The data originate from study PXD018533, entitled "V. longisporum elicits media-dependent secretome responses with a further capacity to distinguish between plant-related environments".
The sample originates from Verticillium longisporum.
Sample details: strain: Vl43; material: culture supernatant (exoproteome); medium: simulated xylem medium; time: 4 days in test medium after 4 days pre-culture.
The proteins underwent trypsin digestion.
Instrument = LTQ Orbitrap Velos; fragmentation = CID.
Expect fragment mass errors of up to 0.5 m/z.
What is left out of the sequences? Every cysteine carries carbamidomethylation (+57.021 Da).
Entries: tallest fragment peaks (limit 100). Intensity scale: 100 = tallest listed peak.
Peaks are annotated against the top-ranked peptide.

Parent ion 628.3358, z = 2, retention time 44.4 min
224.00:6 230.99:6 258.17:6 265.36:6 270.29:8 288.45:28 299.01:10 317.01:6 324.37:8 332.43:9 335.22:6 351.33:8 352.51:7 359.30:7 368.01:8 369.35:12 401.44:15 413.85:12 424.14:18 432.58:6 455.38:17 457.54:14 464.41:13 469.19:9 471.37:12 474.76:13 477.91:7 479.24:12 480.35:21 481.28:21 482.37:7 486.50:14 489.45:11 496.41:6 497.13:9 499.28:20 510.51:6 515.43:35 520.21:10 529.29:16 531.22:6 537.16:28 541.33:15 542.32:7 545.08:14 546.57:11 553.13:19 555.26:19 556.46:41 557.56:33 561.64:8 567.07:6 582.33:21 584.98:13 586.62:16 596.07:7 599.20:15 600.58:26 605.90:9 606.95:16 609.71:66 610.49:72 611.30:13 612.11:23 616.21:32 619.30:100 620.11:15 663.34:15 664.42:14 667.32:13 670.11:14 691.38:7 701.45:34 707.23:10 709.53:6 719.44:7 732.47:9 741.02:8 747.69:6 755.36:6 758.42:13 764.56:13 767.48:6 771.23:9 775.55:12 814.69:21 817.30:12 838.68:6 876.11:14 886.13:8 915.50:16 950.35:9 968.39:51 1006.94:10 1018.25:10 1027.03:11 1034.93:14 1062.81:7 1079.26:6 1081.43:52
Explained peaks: 401.44: y3, 515.43: y4, 701.45: y6, 351.33: y6 2+, 814.69: y7, 915.50: y8, 555.26: b6, 968.39: b10, 1081.43: b11, 424.14: b5-H2O, 270.29: b3 or y2-H2O, 619.30: p-H2O 2+
Candidate: (pyro)-QGTATLDANLLR, probability 0.99
Modified residues: cyclisation to pyroglutamate on the N-terminus; Chemical formula: C53H90N16O19; Theoretical neutral mass: 1254.6568 Da; Precursor error: +0.2 ppm; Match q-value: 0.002; Measured neutral mass: 1254.657 Da; Residues whose order the peaks leave open: Q1-A4, D7-A8